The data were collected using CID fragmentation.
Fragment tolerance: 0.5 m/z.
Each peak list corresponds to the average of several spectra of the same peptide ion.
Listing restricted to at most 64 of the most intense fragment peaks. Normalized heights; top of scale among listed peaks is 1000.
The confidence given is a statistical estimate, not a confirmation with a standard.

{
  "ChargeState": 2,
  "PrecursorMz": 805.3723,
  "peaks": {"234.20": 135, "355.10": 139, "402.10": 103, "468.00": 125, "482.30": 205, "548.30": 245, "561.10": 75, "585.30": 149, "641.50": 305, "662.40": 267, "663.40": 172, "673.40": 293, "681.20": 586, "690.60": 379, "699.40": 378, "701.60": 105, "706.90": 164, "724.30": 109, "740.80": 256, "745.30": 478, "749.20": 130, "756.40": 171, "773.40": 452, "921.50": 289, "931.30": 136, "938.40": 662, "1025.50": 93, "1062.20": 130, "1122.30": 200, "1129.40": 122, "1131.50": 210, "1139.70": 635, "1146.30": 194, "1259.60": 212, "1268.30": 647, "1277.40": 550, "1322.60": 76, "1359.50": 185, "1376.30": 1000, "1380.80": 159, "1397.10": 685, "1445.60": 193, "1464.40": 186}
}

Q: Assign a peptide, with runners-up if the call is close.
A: LVEENSEM[+15.9949]NSQVSK (prob. 99%)

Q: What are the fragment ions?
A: 234.20 y2, 548.30 y5, 662.40 y6, 938.40 y8, 1025.50 y9, 1139.70 y10, 1268.30 y11, 699.40 y12++, 749.20 y13++, 585.30 b5, 1062.20 b9, 1277.40 b11, 1376.30 b12, 561.10 y10-H2O++, 931.30 b8-NH3, 1131.50 b10-H2O, 1259.60 b11-H2O, 1359.50 b12-NH3, 1445.60 b13-H2O

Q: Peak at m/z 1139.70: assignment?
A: The identity of the m/z 1139.70 peak is y10: the last 10 residues (NSEMNSQVSK), charge 1+.

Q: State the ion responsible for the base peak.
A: Identity of m/z 1376.30: b12 - the first 12 residues (LVEENSEMNSQV), charge 1+.